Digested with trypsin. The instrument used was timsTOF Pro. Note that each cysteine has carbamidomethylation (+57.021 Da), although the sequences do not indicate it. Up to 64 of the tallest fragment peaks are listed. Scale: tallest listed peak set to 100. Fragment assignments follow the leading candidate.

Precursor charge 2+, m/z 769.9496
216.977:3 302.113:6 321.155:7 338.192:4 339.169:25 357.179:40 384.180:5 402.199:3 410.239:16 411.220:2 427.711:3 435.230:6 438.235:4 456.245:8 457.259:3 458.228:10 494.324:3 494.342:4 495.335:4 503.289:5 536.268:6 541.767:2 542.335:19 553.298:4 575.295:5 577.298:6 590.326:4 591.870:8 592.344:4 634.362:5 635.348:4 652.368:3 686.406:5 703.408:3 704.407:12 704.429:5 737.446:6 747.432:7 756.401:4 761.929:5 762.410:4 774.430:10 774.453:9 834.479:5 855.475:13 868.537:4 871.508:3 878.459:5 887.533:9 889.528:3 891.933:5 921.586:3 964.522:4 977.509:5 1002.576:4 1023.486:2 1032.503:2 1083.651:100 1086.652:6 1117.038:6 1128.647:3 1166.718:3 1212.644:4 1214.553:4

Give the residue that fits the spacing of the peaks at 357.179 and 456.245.
The residue matching the gap of 99.066 is valine (V), residue mass 99.068.

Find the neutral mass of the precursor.
Multiplying (m/z − 1.00728) by 2 gives a neutral mass of 1537.885 Da.

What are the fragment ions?
y4 (503.289), y5 +S (590.326), y6 +L (703.408), y7 +A (774.453), y8 +I (887.533), y10 +PV (1083.651), y10^2 (542.335), y11^2 +V (591.870), b3 +ELN (357.179), b4 +V (456.245), b5 +P (553.298), b6 +V (652.368), b3-18 (339.169), b4-18 (438.235), b5-17 (536.268), b6-18 (634.362), b6-17 (635.348), b7-18 (747.432), int. NVPV (410.239)

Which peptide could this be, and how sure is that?
ELNVPVIALSQLSR
Estimated probability: 99%

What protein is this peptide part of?
Replicative DNA helicase (SAMN05444388_10320, A0A1M7E2D5), residues 369 to 382; number of other genes with the same peptide: 1.